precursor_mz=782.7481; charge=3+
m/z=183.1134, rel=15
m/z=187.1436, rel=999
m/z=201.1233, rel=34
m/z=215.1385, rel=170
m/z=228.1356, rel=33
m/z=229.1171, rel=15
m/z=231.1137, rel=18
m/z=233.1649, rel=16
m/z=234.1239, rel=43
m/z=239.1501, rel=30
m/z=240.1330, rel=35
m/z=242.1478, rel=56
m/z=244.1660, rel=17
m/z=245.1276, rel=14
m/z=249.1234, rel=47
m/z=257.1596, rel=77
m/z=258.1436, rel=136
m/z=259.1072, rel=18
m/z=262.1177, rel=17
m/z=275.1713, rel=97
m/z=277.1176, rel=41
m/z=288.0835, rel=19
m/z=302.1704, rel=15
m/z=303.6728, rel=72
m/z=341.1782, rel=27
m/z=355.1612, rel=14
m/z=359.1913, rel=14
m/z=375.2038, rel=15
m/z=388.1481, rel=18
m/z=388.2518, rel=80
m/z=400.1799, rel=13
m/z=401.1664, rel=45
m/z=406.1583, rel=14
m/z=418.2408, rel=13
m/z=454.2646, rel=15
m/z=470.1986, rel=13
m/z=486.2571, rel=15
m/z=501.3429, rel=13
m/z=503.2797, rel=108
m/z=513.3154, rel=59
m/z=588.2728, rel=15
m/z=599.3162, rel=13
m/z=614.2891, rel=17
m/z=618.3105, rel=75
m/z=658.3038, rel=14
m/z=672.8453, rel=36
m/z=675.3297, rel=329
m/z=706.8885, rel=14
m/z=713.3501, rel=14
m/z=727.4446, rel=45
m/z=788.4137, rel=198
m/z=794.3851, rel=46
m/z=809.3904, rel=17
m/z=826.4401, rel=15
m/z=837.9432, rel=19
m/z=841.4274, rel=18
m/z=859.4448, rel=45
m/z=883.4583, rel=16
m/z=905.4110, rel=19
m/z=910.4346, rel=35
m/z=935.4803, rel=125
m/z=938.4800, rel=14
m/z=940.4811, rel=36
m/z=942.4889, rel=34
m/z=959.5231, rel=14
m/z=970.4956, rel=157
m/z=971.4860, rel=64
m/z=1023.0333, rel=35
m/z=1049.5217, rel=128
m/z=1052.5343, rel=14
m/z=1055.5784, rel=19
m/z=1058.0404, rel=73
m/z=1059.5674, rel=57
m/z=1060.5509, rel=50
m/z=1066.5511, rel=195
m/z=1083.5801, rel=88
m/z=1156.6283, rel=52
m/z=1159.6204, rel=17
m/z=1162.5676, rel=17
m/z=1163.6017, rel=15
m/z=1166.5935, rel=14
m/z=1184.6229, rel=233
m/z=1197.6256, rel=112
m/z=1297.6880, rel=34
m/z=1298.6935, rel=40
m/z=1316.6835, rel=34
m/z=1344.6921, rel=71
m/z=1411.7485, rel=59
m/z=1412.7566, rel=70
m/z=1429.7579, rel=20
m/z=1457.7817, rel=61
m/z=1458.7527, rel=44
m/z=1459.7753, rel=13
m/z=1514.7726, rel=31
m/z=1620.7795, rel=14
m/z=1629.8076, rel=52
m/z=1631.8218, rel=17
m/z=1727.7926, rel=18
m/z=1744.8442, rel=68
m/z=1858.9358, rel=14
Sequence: TISGLVRPSSGEINFLGN(+0.98)DIQK, probability 98%
Theoretical neutral mass: 2345.2227 Da
Share of listed intensity explained: 66%
Cleavages seen: 14 of 21
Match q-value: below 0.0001
Source protein: ABC transporter ATP-binding protein (IGS65_000440, A0AAX1K2H8)
Species: Streptococcus mutans
Ions assigned: y2 = 275.1713, y3 = 388.2518, y4 = 503.2797, y5 = 618.3105, y6 = 675.3297, y7 = 788.4137, y8 = 935.4803, y9 = 1049.5217, y19 2+ = 1023.0333, y20 2+ = 1066.5511, b2 = 215.1385, b3 = 302.1704, b4 = 359.1913, b7 = 727.4446, b11 = 1055.5784, b12 = 1184.6229, b14 = 1411.7485, y2-H2O = 257.1596, y2-NH3 = 258.1436, y4-NH3 = 486.2571, y6-NH3 = 658.3038, y20-NH3 2+ = 1058.0404, b4-H2O = 341.1782, b5-H2O = 454.2646, b19-NH3 2+ = 971.4860, a2 = 187.1436, a12 = 1156.6283, int. IS-H2O = 183.1134, int. IS = 201.1233, int. IN = 228.1356, int. DI = 229.1171, int. NF-CO = 234.1239, int. IQ = 242.1478, int. NF = 262.1177, int. GN(+0.98)D = 288.0835, int. INF = 375.2038, int. LGN(+0.98)D = 401.1664, b14 13C = 1412.7566

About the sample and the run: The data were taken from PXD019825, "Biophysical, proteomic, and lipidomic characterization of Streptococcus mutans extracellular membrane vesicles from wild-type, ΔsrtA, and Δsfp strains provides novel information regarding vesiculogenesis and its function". Species of origin: Streptococcus mutans serotype C. The sample: material: cytoplasmic membrane; medium: Terleckyj defined medium; genotype: wild type. The proteins were cleaved with trypsin. The experiment used Q Exactive HF as its mass spectrometer.